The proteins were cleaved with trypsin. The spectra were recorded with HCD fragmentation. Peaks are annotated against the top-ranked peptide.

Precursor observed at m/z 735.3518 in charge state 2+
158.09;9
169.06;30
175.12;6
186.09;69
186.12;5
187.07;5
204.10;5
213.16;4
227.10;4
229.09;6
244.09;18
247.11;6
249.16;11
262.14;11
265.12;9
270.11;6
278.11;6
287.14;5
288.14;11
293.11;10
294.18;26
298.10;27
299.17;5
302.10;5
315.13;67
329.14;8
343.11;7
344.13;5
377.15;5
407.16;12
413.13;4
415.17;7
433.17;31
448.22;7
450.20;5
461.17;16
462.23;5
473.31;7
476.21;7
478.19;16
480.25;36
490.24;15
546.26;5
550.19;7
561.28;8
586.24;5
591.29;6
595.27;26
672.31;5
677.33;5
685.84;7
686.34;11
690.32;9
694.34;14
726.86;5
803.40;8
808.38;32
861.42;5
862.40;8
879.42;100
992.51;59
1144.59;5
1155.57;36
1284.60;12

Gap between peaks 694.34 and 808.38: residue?
The residue matching the gap of 114.04 is asparagine (N), residue mass 114.04.

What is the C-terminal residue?
Lysine [K].

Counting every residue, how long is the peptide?
The peptide has 13 residues.

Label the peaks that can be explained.
294.18 y2; 480.25 y4; 595.27 y5; 694.34 y6; 808.38 y7; 879.42 y8; 992.51 y9; 1155.57 y10; 1284.60 y11; 186.09 b2; 315.13 b3; 478.19 b4; 462.23 y4-H2O; 861.42 y8-H2O; 862.40 y8-NH3; 169.06 b2-NH3; 298.10 b3-NH3; 461.17 b4-NH3; 158.09 a2; 287.14 a3; 450.20 a4; 187.07 internal GE; 244.09 internal NE; 265.12 internal EY-CO; 293.11 internal EY; 299.17 internal IAN; 302.10 internal DGE; 329.14 internal NVD; 407.16 internal NEY

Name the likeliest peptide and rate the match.
- ANEYIANVDGEFK | 99%

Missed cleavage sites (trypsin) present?
None.